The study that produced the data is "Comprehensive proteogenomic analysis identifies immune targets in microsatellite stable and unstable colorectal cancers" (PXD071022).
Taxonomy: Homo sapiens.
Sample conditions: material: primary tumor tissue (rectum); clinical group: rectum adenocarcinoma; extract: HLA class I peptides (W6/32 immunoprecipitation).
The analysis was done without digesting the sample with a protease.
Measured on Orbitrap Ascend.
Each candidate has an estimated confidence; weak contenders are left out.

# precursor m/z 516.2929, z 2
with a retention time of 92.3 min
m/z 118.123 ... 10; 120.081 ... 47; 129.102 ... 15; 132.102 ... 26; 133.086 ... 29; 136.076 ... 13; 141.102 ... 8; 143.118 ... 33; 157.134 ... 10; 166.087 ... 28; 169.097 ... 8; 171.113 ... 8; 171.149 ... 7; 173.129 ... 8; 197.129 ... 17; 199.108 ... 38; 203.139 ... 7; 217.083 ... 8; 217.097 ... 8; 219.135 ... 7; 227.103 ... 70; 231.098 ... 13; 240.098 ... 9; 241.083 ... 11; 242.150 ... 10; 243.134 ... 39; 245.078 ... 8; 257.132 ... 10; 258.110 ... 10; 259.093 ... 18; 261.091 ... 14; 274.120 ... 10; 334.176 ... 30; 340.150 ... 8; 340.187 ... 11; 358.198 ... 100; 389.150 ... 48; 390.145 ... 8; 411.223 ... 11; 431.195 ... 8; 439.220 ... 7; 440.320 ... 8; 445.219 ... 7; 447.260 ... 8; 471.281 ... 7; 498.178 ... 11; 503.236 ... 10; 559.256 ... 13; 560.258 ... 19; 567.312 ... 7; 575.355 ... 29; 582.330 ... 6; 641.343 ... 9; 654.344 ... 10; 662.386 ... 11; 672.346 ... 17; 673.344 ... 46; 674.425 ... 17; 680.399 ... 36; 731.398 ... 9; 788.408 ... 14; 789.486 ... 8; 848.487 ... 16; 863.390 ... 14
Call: EEVVKLPAF
Chance of being right: 99%
Calculated monoisotopic mass: 1030.5699 Da
Precursor mass error: +1.3 ppm
Share of listed intensity explained: 25%
Backbone bonds with an ion: 6 of 8
Protein's organism: Homo sapiens
Order taken from the database: P7-A8
Labelled peaks: [(166.087, "y1"), (334.176, "y3"), (447.260, "y4"), (575.355, "y5"), (674.425, "y6"), (259.093, "b2"), (241.083, "b2-18"), (340.150, "b3-18"), (439.220, "b4-18"), (567.312, "b5-18"), (680.399, "b6-18"), (848.487, "b8-18"), (231.098, "a2"), (440.320, "VVKL internal"), (120.081, "immonium F")]